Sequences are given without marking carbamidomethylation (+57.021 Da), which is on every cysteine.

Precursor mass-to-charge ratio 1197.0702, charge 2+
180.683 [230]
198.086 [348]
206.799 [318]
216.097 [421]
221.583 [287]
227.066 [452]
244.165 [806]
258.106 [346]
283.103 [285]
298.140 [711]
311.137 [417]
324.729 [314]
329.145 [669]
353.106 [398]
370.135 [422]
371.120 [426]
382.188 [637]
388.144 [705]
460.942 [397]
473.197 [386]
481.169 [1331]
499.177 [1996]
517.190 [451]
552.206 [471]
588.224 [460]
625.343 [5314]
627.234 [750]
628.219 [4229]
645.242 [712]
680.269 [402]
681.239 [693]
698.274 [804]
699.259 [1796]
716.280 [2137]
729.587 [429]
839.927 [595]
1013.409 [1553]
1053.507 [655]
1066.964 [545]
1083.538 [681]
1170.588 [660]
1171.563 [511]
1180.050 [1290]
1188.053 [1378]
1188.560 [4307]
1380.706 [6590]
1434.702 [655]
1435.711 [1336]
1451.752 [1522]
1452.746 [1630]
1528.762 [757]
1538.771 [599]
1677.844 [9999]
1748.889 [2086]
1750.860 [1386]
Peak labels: {"216.10": "a2+", "227.07": "b2-NH3+", "244.17": "y2+", "258.11": "internal QE", "283.10": "b3-H2O+", "298.14": "internal EAP", "329.15": "internal QEA", "370.14": "b4-H2O+", "371.12": "b4-NH3+", "382.19": "internal PFH", "388.14": "b4+", "499.18": "b5-NH3+", "625.34": "y5+", "627.23": "b6-H2O+", "628.22": "b6-NH3+", "645.24": "b6+", "698.27": "b7-H2O+", "699.26": "b7-NH3+", "716.28": "b7+", "1013.41": "b10+", "1066.96": "b20-NH3++", "1083.54": "y9+", "1170.59": "y10+", "1188.05": "precursor-H2O++", "1188.56": "precursor-NH3++", "1380.71": "y12+", "1434.70": "y13-NH3+", "1451.75": "y13+", "1452.75": "y13+ isotope", "1677.84": "y15+", "1748.89": "y16+"}
Peptide candidates:
* QDGSQEAPEAPLSSELEPFHPK, highly likely, 90%
Chemical formula: C104H157N27O38
Precursor error: +3.2 ppm
Share of listed intensity explained: 79%
Protein: Mediator of DNA damage checkpoint protein 1 (MDC1, Q14676)
Precursor neutral mass: 2392.126 Da
Order taken from the database: Q1-S4, Q5-E6, P8-E9, P11-L12, S14-E17, P18-H20, P21-K22

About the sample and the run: Taxonomy: Homo sapiens. Experimental condition: strain: K562; treatment: none (nuclear proteome); extract: nuclear extract, FASP digest; method: label-free, SAX fractionation; fraction: SAX pH 4. The protein sample was treated with trypsin for digestion. MS2 fragmentation method: HCD.